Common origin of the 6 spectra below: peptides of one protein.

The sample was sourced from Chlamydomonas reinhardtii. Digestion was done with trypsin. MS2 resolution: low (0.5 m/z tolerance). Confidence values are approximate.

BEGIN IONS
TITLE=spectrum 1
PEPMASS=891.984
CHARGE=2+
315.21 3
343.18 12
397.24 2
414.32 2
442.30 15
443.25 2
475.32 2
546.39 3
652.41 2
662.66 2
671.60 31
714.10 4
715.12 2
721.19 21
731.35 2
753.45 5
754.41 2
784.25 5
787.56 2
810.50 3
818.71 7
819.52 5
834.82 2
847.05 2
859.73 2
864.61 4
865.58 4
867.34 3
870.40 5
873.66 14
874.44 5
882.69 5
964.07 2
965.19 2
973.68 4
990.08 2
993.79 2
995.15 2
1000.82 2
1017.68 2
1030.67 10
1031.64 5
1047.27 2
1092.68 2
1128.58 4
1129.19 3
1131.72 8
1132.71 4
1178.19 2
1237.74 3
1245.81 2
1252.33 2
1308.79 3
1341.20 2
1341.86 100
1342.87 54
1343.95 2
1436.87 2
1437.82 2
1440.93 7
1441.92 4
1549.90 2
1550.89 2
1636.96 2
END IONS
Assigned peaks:
- y4+, 475.32
- y5+, 546.39
- y7+, 787.56
- y9+, 973.68
- y10+, 1030.67
- y11+, 1131.72
- y13+, 1341.86
- y13++, 671.60
- y14+, 1440.93
- y14++, 721.19
- y17++, 834.82
- b4+, 343.18
- b5+, 442.30
- b7+, 652.41
- b8+, 753.45
- b9+, 810.50
- b13+, 1237.74
- b14+, 1308.79
- b15+, 1436.87
- b16+, 1549.90
- b17+, 1636.96
- a4+, 315.21
- a5+, 414.32
- b5+ iso1, 443.25
- b8+ iso1, 754.41
- y10+ iso1, 1031.64
- y11+ iso1, 1132.71
- y13+ iso1, 1342.87
- b15+ iso1, 1437.82
- y14+ iso1, 1441.92
- b16+ iso1, 1550.89
Interpretation: DGAVVPITGGEQLAQLSK - 99%

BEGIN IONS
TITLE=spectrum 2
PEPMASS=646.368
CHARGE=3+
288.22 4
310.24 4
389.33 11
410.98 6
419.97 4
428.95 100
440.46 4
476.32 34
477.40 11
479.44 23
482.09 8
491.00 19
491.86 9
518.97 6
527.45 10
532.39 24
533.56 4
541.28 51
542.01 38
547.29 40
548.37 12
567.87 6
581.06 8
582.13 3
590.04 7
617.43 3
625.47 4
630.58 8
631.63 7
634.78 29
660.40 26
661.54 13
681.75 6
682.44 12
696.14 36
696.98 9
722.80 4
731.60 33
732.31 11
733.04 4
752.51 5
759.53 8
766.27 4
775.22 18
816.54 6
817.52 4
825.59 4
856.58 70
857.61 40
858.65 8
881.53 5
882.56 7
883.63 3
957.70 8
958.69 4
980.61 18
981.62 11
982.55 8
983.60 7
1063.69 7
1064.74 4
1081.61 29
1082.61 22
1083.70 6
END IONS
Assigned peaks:
- y2+, 288.22
- y3+, 389.33
- y4+, 476.32
- y5+, 547.29
- y6+, 660.40
- y7+, 759.53
- y8+, 856.58
- y8++, 428.95
- y9+, 957.70
- y9++, 479.44
- b7+, 752.51
- b8+, 881.53
- b9+, 980.61
- b9++, 491.00
- b10+, 1081.61
- b10++, 541.28
- b11++, 590.04
- b13++, 696.14
- b14++, 731.60
- b15++, 775.22
- b16++, 825.59
- b10-H2O+, 1063.69
- b10-H2O++, 532.39
- b12-H2O++, 630.58
- y4+ iso1, 477.40
- y5+ iso1, 548.37
- y6+ iso1, 661.54
- y8+ iso1, 857.61
- y9+ iso1, 958.69
- b9+ iso1, 981.62
- b10-H2O+ iso1, 1064.74
- b10+ iso1, 1082.61
Interpretation: ATVLHMVEVTPVLASTLR - 99%

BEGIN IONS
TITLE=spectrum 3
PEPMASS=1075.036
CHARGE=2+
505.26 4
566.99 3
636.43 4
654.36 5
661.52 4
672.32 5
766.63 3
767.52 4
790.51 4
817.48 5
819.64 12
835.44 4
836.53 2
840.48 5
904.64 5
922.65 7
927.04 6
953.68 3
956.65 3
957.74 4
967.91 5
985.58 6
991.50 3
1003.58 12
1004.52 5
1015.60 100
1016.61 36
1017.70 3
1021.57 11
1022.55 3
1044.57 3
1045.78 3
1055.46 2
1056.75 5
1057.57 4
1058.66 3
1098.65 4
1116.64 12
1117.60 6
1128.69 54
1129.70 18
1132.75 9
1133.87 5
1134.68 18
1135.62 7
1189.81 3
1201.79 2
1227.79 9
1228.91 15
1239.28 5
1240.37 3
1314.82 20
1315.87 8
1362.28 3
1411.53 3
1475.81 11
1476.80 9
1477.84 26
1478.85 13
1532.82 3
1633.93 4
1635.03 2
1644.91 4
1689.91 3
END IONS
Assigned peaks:
- y4+, 505.26
- y6+, 661.52
- y7+, 790.51
- y9+, 1015.60
- y10+, 1128.69
- y11+, 1227.79
- y12+, 1314.82
- y13+, 1477.84
- y15+, 1633.93
- b7+, 672.32
- b8+, 835.44
- b9+, 922.65
- b10+, 1021.57
- b11+, 1134.68
- b16+, 1644.91
- b7-H2O+, 654.36
- b9-H2O+, 904.64
- b10-H2O+, 1003.58
- b11-H2O+, 1116.64
- b8+ iso1, 836.53
- b10-H2O+ iso1, 1004.52
- y9+ iso1, 1016.61
- b10+ iso1, 1022.55
- b11-H2O+ iso1, 1117.60
- y10+ iso1, 1129.70
- b11+ iso1, 1135.62
- y12+ iso1, 1315.87
- y13+ iso1, 1478.85
- y15+ iso1, 1635.03
Interpretation: ELDSAGVYSVLPQEGVC(cam)VAR - 99%

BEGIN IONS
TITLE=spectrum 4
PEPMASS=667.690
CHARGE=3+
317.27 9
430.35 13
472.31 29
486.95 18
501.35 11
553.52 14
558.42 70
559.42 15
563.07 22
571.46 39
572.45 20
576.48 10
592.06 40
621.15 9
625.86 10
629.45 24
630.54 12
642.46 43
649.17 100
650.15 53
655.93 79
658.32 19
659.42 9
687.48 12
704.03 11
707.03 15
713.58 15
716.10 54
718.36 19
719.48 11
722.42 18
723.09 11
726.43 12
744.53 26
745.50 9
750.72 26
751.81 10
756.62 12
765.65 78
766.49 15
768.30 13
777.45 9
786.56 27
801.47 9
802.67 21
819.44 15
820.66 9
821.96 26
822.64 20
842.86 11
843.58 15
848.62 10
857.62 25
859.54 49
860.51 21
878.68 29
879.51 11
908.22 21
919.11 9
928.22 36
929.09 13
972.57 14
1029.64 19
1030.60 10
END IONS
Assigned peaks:
- y3+, 317.27
- y4+, 430.35
- y5+, 501.35
- y6+, 558.42
- y7+, 629.45
- y8+, 744.53
- y9+, 859.54
- y10+, 972.57
- y10++, 486.95
- y12++, 592.06
- y13++, 642.46
- y14++, 716.10
- y15++, 765.65
- y16++, 821.96
- y17++, 857.62
- y18++, 908.22
- b5+, 472.31
- b6+, 571.46
- b7+, 718.36
- b8+, 819.44
- b10+, 1029.64
- b14++, 722.42
- b16++, 786.56
- b18++, 878.68
- b19++, 928.22
- b8-H2O+, 801.47
- b14-H2O++, 713.58
- y6+ iso1, 559.42
- y7+ iso1, 630.54
- b7+ iso1, 719.48
- y8+ iso1, 745.50
- y9+ iso1, 860.51
- b10+ iso1, 1030.60
Interpretation: DATALVM(ox)TPLLDDAGALAVK - 99%

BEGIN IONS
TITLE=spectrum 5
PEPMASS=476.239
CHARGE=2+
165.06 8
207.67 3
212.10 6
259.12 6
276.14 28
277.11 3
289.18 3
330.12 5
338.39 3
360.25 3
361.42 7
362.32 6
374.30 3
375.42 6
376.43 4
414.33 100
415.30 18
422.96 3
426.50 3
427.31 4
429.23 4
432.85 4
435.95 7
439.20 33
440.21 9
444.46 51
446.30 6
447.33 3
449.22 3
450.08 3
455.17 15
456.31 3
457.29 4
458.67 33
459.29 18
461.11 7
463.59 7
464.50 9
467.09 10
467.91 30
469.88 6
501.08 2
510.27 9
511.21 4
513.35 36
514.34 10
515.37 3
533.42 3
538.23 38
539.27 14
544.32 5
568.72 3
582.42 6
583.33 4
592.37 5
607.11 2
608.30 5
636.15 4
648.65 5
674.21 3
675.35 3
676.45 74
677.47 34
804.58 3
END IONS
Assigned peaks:
- y4+, 414.33
- y5+, 513.35
- y6+, 676.45
- b2+, 276.14
- b3+, 439.20
- b4+, 538.23
- b2-NH3+, 259.12
- a4+, 510.27
- prec-H2O++, 467.09
- y4+ iso1, 415.30
- b3+ iso1, 440.21
- y5+ iso1, 514.34
- b4+ iso1, 539.27
- y6+ iso1, 677.47
Interpretation: M(ox)QYVPAAR - 95%

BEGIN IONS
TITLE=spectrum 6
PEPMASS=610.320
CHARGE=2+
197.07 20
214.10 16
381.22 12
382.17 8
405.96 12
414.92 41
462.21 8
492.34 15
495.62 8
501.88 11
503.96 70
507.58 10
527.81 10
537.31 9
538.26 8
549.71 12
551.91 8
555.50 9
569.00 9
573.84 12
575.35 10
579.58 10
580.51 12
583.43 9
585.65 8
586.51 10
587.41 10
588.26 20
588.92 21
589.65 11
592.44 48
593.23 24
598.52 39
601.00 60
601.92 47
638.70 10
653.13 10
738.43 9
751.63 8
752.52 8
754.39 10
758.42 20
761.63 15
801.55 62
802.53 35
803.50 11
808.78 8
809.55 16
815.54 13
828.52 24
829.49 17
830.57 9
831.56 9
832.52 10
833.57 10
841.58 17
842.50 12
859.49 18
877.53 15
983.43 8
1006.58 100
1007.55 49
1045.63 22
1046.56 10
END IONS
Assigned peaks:
- y3+, 462.21
- y4+, 575.35
- y5+, 738.43
- y8+, 1006.58
- y8++, 503.96
- b2+, 214.10
- b7+, 758.42
- b8+, 859.49
- b9+, 1045.63
- b2-NH3+, 197.07
- prec-H2O++, 601.00
- y8+ iso1, 1007.55
- b9+ iso1, 1046.56
Interpretation: GRPGNYLTWR - 99%

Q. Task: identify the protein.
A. Uncharacterized protein (CHLRE_17g712300v5, A0A2K3CPR2).

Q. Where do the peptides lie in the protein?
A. ELDSAGVYSVLPQEGVCVAR (491-510), ATVLHMVEVTPVLASTLR (606-623), DGAVVPITGGEQLAQLSK (626-643), DATALVMTPLLDDAGALAVK (657-676), MQYVPAAR (677-684), GRPGNYLTWR (905-914).

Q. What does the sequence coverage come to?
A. 94 of the 995 residues, or 9%.